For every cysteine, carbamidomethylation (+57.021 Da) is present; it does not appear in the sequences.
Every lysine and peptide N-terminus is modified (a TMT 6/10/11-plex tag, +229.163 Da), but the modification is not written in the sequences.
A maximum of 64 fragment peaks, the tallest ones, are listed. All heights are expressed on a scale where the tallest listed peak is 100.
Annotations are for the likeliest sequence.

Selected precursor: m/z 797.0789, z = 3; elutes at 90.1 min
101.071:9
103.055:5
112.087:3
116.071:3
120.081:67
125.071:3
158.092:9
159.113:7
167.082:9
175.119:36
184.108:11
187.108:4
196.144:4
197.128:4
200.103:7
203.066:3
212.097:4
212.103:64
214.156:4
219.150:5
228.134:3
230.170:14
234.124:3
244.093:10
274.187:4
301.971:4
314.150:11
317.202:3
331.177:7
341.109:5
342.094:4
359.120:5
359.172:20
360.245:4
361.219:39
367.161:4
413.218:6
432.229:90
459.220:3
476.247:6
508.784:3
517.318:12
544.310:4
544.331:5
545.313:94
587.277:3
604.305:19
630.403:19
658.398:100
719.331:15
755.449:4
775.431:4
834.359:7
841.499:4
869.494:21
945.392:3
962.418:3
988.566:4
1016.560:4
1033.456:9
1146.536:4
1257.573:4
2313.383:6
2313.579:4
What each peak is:
* 175.119 = y1+ +R
* 274.187 = y2+ +V
* 361.219 = y3+ +S
* 476.247 = y4+ +D
* 604.305 = y5+ +Q
* 719.331 = y6+ +D
* 834.359 = y7+ +D
* 962.418 = y8+ +Q
* 1033.456 = y9+ +A
* 1146.536 = y10+ +L
* 317.202 = b1+ +S
* 432.229 = b2+ +D
* 545.313 = b3+ +L
* 658.398 = b4+ +I
* 755.449 = b5+ +P
* 869.494 = b6+ +N
* 1016.560 = b7+ +F
* 158.092 = y1-NH3+
* 459.220 = y4-NH3+
* 587.277 = y5-NH3+
* 945.392 = y8-NH3+
* 1257.573 = y11-NH3+
* 517.318 = a3+
* 630.403 = a4+
* 841.499 = a6+
* 988.566 = a7+
* 159.113 = internal SV-CO
* 184.108 = internal PN-CO
* 187.108 = internal SV
* 200.103 = internal AQ
* 203.066 = internal DS
* 212.103 = internal PN
* 228.134 = internal VQ
* 244.093 = internal QD
* 359.120 = internal QDD
* 359.172 = internal PNF
* 101.071 = Q immonium
* 112.087 = R-NH3 immonium
* 120.081 = F immonium
* 230.170 = whole tag
Possible sequences:
* SDLIPNFVQLAQDDQDSVR (99%)
Elemental formula: C100[13C]4H166N27[15N]O36
Calculated monoisotopic mass: 2388.2124 Da
Explained intensity: 87%
Bonds covered: 17 of 18
Taxon: Drosophila melanogaster
Measured neutral mass: 2388.215 Da
Order not fixed by the main ion series: V8-Q9

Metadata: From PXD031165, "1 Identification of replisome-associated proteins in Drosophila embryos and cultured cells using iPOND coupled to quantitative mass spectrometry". Material from Drosophila melanogaster was analysed. Peptides were generated by digestion with trypsin. Fragmentation type: HCD.